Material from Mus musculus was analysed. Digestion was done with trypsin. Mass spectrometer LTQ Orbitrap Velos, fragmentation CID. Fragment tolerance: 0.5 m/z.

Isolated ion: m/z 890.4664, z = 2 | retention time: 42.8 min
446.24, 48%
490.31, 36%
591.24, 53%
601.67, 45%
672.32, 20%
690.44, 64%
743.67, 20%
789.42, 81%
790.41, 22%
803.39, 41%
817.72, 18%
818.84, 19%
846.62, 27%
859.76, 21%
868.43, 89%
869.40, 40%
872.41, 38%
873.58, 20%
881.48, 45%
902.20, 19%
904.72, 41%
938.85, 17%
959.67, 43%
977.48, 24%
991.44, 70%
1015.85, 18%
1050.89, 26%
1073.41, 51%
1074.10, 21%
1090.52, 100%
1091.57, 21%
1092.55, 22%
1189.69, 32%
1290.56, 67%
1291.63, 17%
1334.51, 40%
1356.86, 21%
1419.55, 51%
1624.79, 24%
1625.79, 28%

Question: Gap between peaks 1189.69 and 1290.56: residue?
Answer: The gap amounts to 100.87; the matching residue is threonine (T) at residue mass 101.05.

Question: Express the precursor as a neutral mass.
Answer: Take the m/z, subtract 1.00728, multiply what remains by 2, and you get 1778.918 Da.

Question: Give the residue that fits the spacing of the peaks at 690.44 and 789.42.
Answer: The spacing of 98.98 matches valine (V), whose residue mass is 99.07.

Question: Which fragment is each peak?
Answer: 446.24 y4, 803.39 y7 +PME, 991.44 y9 +TS, 1090.52 y10 +V, 1189.69 y11 +V, 1290.56 y12 +T, 1419.55 y13 +E, 490.31 b2 +(+229.16)-ME, 591.24 b3 +T, 690.44 b4 +V, 789.42 b5 +V, 977.48 b7 +TS, 1334.51 b10 +PME, 672.32 b4-H2O, 872.41 b6-H2O, 881.48 precursor-H2O^2+, 790.41 b5 13C, 873.58 b6-H2O 13C, 1091.57 y10 13C, 1291.63 y12 13C

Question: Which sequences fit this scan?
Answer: (+229.16)-METVVTSPMEGTIR [firm, 99%]

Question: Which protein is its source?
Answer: Pyruvate carboxylase, mitochondrial (Pc, Q05920), residues 1145 to 1158 (other genes whose proteins hold it: 1).

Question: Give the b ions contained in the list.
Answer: b2, b3, b4, b5, b7 and b10.